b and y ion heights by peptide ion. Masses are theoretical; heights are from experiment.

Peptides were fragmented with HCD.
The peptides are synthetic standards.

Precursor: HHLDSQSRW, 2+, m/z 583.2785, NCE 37
-----
205.097, 3 "y1";
275.125, 54 "b2";
388.209, 3 "b3";
448.230, 3 "y3";
481.234, 4 "b8(2+)";
503.236, 2 "b4";
514.749, 31 "y8(2+)";
576.289, 3 "y4";
663.321, 50 "y5";
778.348, 50 "y6";
891.432, 100 "y7";
1028.491, 32 "y8"
-----

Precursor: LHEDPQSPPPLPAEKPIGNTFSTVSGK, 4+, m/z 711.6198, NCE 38
-----
147.113, 25 "y1";
204.134, 23 "y2";
251.150, 52 "b2";
291.166, 48 "y3";
296.640, 3 "b5(2+)";
360.669, 8 "b6(2+)";
380.193, 28 "b3";
390.235, 13 "y4";
404.185, 10 "b7(2+)";
452.712, 14 "b8(2+)";
491.282, 9 "y5";
495.220, 100 "b4";
501.238, 6 "b9(2+)";
578.314, 22 "y6";
592.273, 14 "b5";
604.320, 14 "y12(2+)";
647.354, 18 "y19(3+)";
668.367, 10 "y13(2+)";
720.331, 25 "b6";
725.383, 15 "y7";
768.407, 5 "y15(2+)";
807.363, 37 "b7";
816.933, 36 "y16(2+)";
826.430, 9 "y8";
873.475, 8 "y17(2+)";
922.002, 12 "y18(2+)";
940.473, 5 "y9";
970.528, 22 "y19(2+)";
997.495, 18 "y10";
1110.579, 5 "y11";
1207.632, 49 "y12";
1335.727, 6 "y13";
1632.859, 4 "y16"
-----

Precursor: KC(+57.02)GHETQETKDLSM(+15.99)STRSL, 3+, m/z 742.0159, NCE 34
-----
110.071, 42 "Imm-H";
132.102, 9 "y1";
219.134, 15 "y2";
289.133, 39 "b2";
375.235, 18 "y3";
421.185, 17 "b7(2+)";
476.283, 27 "y4";
483.213, 37 "b4";
485.706, 33 "b8(2+)";
536.230, 23 "b9(2+)";
563.315, 63 "y5";
577.298, 21 "y10(2+)";
600.277, 18 "b10(2+)";
612.256, 51 "b5";
627.822, 27 "y11(2+)";
657.791, 75 "b11(2+)";
710.350, 47 "y6";
797.382, 100 "y7";
806.896, 23 "y14(2+)";
841.362, 18 "b7";
871.417, 14 "y15(2+)";
910.466, 50 "y8";
968.457, 15 "y17(2+)";
970.405, 37 "b8";
1025.493, 63 "y9";
1048.473, 13 "y18(2+)";
1071.452, 25 "b9";
1153.588, 15 "y10"
-----

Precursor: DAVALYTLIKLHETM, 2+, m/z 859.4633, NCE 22
-----
150.058, 3 "y1";
187.071, 6 "b2";
251.106, 4 "y2";
286.140, 21 "b3";
357.177, 40 "b4";
380.149, 10 "y3";
470.261, 32 "b5";
517.208, 22 "y4";
624.836, 4 "y10(2+)";
630.292, 16 "y5";
633.324, 21 "b6";
669.893, 31 "b12(2+)";
681.378, 18 "y11(2+)";
716.897, 28 "y12(2+)";
734.414, 100 "b13(2+)";
758.387, 39 "y6";
766.431, 12 "y13(2+)";
784.938, 56 "b14(2+)";
801.950, 7 "y14(2+)";
847.456, 15 "b8";
871.471, 40 "y7";
960.540, 20 "b9";
984.555, 15 "y8";
1085.602, 36 "y9";
1201.719, 16 "b11";
1248.666, 38 "y10";
1338.778, 8 "b12";
1361.750, 12 "y11"
-----

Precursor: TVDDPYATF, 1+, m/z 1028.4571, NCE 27
-----
201.123, 14 "b2";
316.150, 5 "b3";
431.177, 31 "b4";
528.230, 19 "b5";
598.287, 100 "y5";
691.293, 39 "b6";
713.314, 7 "y6";
762.330, 90 "b7";
863.378, 43 "b8"
-----

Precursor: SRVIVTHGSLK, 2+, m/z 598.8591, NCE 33
-----
147.113, 100 "y1";
260.197, 28 "y2";
347.229, 20 "y3";
397.238, 63 "b7(2+)";
404.250, 28 "y4";
425.748, 93 "b8(2+)";
456.293, 10 "b4";
469.264, 80 "b9(2+)";
541.309, 12 "y5";
555.361, 28 "b5"
-----